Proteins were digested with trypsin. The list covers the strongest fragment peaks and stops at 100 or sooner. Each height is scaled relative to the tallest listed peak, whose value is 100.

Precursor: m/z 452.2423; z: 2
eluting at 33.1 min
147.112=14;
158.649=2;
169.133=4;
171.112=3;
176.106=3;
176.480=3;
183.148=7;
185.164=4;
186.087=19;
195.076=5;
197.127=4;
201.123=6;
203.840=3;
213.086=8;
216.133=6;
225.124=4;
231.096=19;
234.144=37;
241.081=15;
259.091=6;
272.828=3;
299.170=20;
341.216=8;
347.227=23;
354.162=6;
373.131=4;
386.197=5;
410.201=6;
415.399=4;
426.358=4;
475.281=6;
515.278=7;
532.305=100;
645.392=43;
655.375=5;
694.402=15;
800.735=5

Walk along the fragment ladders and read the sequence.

Precursor: m/z 452.2423; charge: 2+; neutral mass: 902.470 Da.

y series (read from the C-terminus; start 19.018, water plus a proton):
y1 147.112: +128.094 = K
y2 234.144: +87.032 = S
y3 347.227: +113.083 = L/I
y4 475.281: +128.054 = Q
y5 532.305: +57.024 = G
y6 645.392: +113.087 = L/I
Spacing between the final y ion and MH+: 258.09 = a mass that would fit E + E

Combined: [258.09 Da]LGQLSK. These steps give only the mass of each gap. Mass does not tell L from I, so L stands for either.

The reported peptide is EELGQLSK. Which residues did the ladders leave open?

Gap 258.09 -> EE (258.085)
The whole peptide comes to 902.471 Da, against 902.470 measured.

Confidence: 99%
Labelled peaks:
* 147.112 = y1 +K
* 234.144 = y2 +S
* 347.227 = y3 +L
* 475.281 = y4 +Q
* 532.305 = y5 +G
* 645.392 = y6 +L
* 259.091 = b2 +EE
* 216.133 = y2-H2O
* 515.278 = y5-NH3
* 241.081 = b2-H2O
* 354.162 = b3-H2O
* 231.096 = a2
* 171.112 = internal LG
* 186.087 = internal GQ
* 201.123 = internal LS
* 299.170 = internal LGQ